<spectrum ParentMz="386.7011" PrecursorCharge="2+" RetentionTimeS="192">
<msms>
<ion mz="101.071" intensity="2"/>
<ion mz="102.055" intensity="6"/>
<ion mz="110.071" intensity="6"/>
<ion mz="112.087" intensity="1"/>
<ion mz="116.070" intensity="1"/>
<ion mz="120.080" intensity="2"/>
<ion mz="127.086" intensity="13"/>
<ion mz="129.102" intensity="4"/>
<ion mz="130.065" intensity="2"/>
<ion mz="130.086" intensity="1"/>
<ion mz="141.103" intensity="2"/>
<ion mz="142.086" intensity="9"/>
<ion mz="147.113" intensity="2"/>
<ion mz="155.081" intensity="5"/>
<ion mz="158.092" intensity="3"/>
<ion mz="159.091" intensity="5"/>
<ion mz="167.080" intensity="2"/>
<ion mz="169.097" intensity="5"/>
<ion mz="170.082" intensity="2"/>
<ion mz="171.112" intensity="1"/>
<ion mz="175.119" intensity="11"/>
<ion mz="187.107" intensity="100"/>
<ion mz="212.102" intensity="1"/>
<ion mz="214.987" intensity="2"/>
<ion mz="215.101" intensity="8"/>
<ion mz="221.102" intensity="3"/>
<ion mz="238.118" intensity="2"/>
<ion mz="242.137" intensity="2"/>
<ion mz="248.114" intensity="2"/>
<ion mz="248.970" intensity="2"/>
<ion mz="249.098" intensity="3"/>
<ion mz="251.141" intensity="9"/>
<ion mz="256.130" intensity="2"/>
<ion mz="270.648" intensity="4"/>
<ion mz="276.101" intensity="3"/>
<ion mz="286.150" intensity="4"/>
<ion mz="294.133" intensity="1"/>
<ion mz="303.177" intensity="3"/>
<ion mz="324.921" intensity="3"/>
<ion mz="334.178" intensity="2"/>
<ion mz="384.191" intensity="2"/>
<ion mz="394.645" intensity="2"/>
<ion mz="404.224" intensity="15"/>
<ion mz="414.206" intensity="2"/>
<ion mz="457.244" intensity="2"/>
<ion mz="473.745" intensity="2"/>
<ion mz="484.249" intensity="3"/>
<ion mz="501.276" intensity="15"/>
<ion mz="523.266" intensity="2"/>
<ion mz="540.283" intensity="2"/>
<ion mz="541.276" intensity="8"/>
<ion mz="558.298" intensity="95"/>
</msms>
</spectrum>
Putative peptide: DVGPTQR (98%)
Mods: none | Formula: C31H53N11O12 | Theoretical neutral mass: 771.3875 Da | Precursor error: +0.2 ppm | Share of listed intensity explained: 79% | Bond coverage: 5 of 6 | Neutral mass: 771.388 Da | Residues the ladder does not order: D1-V2
Peak assignments: Q immonium at 101.071; R-NH3 immonium at 112.087; internal GP-CO at 127.086; internal GP at 155.081; y1-NH3 at 158.092; y1 at 175.119; a2 at 187.107; b2 at 215.101; internal GPT-H2O at 238.118; y4-H2O²⁺ at 242.137; y4²⁺ at 251.141; internal GPT at 256.130; y5-H2O²⁺ at 270.648; y2-NH3 at 286.150; y2 at 303.177; y3 at 404.224; y4-NH3 at 484.249; y4 at 501.276; y5-H2O at 540.283; y5-NH3 at 541.276; y5 at 558.298

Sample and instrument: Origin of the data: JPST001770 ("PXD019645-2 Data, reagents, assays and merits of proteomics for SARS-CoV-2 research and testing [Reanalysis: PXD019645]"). The digest was prepared with trypsin. Data acquired on Orbitrap Fusion Lumos.